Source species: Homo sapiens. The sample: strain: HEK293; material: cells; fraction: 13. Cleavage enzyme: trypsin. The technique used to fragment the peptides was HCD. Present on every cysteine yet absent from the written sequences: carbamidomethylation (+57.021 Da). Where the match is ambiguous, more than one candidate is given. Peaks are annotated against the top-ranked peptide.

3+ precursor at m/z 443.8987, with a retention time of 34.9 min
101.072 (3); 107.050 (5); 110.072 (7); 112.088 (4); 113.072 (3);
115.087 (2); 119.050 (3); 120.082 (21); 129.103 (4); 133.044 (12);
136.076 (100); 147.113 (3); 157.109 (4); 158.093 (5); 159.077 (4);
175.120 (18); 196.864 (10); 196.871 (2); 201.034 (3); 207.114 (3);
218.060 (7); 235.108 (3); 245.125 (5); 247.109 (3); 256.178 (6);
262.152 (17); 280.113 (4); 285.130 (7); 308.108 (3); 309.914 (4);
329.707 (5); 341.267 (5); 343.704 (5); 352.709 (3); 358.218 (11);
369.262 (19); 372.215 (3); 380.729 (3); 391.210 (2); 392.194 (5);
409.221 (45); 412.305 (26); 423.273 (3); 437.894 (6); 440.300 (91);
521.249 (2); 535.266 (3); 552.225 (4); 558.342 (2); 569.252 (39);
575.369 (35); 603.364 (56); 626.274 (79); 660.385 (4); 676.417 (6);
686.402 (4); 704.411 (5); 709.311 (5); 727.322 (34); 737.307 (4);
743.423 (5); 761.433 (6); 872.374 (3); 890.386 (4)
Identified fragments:
175.120,y1
262.152,y2
409.221,y3
569.252,y4
285.130,y4^2
626.274,y5
727.322,y6
890.386,y7
256.178,b2
369.262,b3
440.300,b4
603.364,b5
704.411,b6
352.709,b6^2
761.433,b7
157.109,y1-H2O
158.093,y1-NH3
245.125,y2-NH3
391.210,y3-H2O
392.194,y3-NH3
552.225,y4-NH3
709.311,y6-H2O
872.374,y7-H2O
423.273,b4-NH3
686.402,b6-H2O
343.704,b6-H2O^2
743.423,b7-H2O
372.215,b7-H2O^2
341.267,a3
412.305,a4
575.369,a5
676.417,a6
437.894,precursor-H2O^3
159.077,int TG
207.114,int AY-CO
218.060,int GC
235.108,int AY
280.113,int CF-CO
308.108,int CF
112.088,immonium R-NH3
120.082,immonium F
133.044,immonium C(cam)
136.076,immonium Y
Leading candidate: RVLAYTGCFSR
ID confidence: very strong
Other possibilities: -
Theoretical neutral mass: 1328.6659 Da
Share of listed intensity explained: 89%
Bond coverage: 9 of 10
Precursor neutral mass: 1328.674 Da
Order not fixed by the main ion series: R1-V2